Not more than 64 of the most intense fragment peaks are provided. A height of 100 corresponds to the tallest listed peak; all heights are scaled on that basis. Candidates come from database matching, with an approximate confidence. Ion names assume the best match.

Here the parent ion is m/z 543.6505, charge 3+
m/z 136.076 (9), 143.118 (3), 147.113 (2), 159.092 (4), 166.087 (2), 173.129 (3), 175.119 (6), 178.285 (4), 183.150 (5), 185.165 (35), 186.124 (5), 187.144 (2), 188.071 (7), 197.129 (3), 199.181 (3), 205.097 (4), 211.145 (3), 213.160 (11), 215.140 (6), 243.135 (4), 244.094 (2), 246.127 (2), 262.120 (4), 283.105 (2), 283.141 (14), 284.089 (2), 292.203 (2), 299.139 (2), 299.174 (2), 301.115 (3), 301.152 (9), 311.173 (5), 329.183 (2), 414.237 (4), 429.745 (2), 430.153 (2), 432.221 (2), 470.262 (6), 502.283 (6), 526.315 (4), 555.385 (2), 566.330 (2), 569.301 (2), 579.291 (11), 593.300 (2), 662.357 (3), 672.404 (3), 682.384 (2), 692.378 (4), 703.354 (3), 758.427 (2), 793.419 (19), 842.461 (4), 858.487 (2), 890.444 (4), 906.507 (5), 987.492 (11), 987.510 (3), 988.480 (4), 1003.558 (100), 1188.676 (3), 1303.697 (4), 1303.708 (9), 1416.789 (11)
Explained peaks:
| m/z | ion |
|---|---|
| 175.119 | y1 |
| 432.221 | y3 |
| 579.291 | y4 |
| 692.378 | y5 |
| 793.419 | y6 |
| 906.507 | y7 |
| 1003.558 | y8 |
| 502.283 | y8++ |
| 566.330 | y9++ |
| 1188.676 | y10 |
| 1303.697 | y11 |
| 1416.789 | y12 |
| 758.427 | y13++ |
| 213.160 | b2 |
| 185.165 | a2 |
| 183.150 | internal PI-CO |
| 186.124 | internal GK |
| 187.144 | internal IT-CO |
| 197.129 | internal IT-H2O |
| 211.145 | internal PI |
| 215.140 | internal IT |
| 301.152 | internal N(+0.98)GK |
| 414.237 | internal IN(+0.98)GK |
Matches:
1. LVIN(+0.98)GKPITIFQER (confidence 0.99)
PTMs: deamidation on N4; Formula: C75H125N19O21; Calculated monoisotopic mass: 1627.9297 Da; Error: -0.0 ppm; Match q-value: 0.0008; Neutral mass: 1627.930 Da

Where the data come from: Sample origin: Mus musculus. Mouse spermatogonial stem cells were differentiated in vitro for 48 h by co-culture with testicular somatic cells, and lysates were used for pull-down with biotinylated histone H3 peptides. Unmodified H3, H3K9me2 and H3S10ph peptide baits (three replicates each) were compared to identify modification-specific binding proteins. Sample details: strain: EGFP-SSC cell line; material: spermatogonial stem cell lysate; time: 48 h differentiation co-culture; extract: biotin-streptavidin peptide pull-down, on-bead digest. Enzymatic digestion was performed using trypsin. The data come from Orbitrap Fusion Lumos. Fragments with a clear isotope pattern were recalculated as singly charged ions.